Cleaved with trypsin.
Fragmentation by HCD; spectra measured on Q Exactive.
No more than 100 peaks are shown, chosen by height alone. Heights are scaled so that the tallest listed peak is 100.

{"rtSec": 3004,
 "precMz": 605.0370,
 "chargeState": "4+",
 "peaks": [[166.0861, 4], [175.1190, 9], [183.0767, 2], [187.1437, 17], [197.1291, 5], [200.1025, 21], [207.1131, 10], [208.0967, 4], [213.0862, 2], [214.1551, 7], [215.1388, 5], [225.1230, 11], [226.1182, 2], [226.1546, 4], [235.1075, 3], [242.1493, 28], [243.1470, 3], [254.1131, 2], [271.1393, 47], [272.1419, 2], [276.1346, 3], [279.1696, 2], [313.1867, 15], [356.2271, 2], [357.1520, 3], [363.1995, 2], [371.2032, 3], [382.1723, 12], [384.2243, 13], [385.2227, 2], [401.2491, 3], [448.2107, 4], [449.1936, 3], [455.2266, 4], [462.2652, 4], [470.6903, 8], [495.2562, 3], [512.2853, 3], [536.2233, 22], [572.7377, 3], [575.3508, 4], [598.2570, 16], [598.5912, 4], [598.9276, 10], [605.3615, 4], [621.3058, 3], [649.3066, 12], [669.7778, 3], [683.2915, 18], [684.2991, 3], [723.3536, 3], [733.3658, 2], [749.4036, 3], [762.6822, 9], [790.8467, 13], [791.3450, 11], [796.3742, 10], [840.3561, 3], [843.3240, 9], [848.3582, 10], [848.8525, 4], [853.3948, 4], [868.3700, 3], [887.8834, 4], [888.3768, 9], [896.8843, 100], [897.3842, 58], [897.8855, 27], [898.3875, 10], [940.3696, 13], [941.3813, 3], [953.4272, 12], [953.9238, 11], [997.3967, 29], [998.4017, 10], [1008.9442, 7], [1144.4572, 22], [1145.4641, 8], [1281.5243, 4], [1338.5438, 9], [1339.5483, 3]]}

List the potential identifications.
1) LQAAQLPDK[GG]GHFGPC[Carbamidomethyl]FSC[Carbamidomethyl]NR, probability 99%

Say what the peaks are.
175.1190 [y1]; 449.1936 [y3]; 536.2233 [y4]; 683.2915 [y5]; 843.3240 [y6]; 940.3696 [y7]; 470.6903 [y7++]; 997.3967 [y8]; 1144.4572 [y9]; 572.7377 [y9++]; 1281.5243 [y10]; 1338.5438 [y11]; 669.7778 [y11++]; 790.8467 [y12++]; 848.3582 [y13++]; 896.8843 [y14++]; 598.2570 [y14+++]; 953.4272 [y15++]; 242.1493 [b2]; 313.1867 [b3]; 384.2243 [b4]; 512.2853 [b5]; 887.8834 [y14-H2O++]; 888.3768 [y14-NH3++]; 1008.9442 [y16-NH3++]; 225.1230 [b2-NH3]; 495.2562 [b5-NH3]; 214.1551 [a2]; 356.2271 [a4]; 200.1025 [int. QA]; 207.1131 [int. FS-CO]; 213.0862 [int. PD]; 235.1075 [int. FS]; 271.1393 [int. QAA]; 455.2266 [int. PDK[GG]]; 649.3066 [int. PDK[GG]GH]; 796.3742 [int. PDK[GG]GHF]; 272.1419 [int. QAA isotope]; 598.5912 [y14+++ isotope]; 684.2991 [y5 isotope]; 791.3450 [y12++ isotope]; 848.8525 [y13++ isotope]; 897.3842 [y14++ isotope]; 897.8855 [y14++ 2nd isotope]; 898.3875 [y14++ 3rd isotope]; 941.3813 [y7 isotope]; 953.9238 [y15++ isotope]; 998.4017 [y8 isotope]; 1145.4641 [y9 isotope]; 1339.5483 [y11 isotope]